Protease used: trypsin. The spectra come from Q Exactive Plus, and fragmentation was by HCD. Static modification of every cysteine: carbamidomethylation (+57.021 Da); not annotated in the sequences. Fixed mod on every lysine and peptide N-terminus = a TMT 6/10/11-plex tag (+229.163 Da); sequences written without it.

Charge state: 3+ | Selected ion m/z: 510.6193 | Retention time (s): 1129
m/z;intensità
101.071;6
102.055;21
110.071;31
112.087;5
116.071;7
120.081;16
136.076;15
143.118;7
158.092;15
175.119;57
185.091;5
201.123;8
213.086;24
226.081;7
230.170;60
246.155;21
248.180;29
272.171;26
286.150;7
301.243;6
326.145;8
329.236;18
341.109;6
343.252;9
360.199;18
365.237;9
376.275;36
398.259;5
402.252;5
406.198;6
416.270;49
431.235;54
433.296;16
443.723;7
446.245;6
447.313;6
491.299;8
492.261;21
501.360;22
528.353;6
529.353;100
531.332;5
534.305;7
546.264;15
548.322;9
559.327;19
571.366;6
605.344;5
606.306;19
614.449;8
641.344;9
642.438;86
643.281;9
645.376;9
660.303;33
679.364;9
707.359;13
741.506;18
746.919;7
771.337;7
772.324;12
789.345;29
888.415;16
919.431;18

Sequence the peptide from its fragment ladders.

Given a precursor m/z of 510.6193 and a charge of 3+, the neutral mass equals 1528.836 Da.

In the y series, reading runs from the C-terminus and begins at water plus a proton (19.018):
y1 175.119: +156.101 = R
y3 360.199: +185.080 = perhaps A + N, or G + Q (order unknown)
y4 431.235: +71.036 = A
y5 546.264: +115.029 = D
y6 660.303: +114.039 = N
y7 789.345: +129.042 = E
y8 888.415: +99.070 = V
Interval from the last y ion to the full peptide (MH+): 641.43 = a gap that this step does not resolve

b series, N-terminal residue first, counted from a proton (1.007):
b1 329.236: +328.229 = V with the terminal +229.16
b2 416.270: +87.034 = S
b3 529.353: +113.083 = L/I
b4 642.438: +113.085 = L/I
b5 741.506: +99.068 = V

These steps get as far as VSLLVENDA<185.080>R, leaving the gaps open. L is written for L/I.

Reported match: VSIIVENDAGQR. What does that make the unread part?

The gap of 185.080 is GQ, calculated 185.080.
Peptide mass: 1528.841 Da (calculated).

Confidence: 99%
Peak assignments:
175.119 → y1
360.199 → y3
431.235 → y4
546.264 → y5
660.303 → y6
789.345 → y7
888.415 → y8
329.236 → b1
416.270 → b2
529.353 → b3
642.438 → b4
741.506 → b5
158.092 → y1-17
286.150 → y2-17
643.281 → y6-17
771.337 → y7-18
772.324 → y7-17
398.259 → b2-18
301.243 → a1
501.360 → a3
201.123 → internal-SI
101.071 → immonium Q
102.055 → immonium E
112.087 → immonium R-17
230.170 → cleaved tag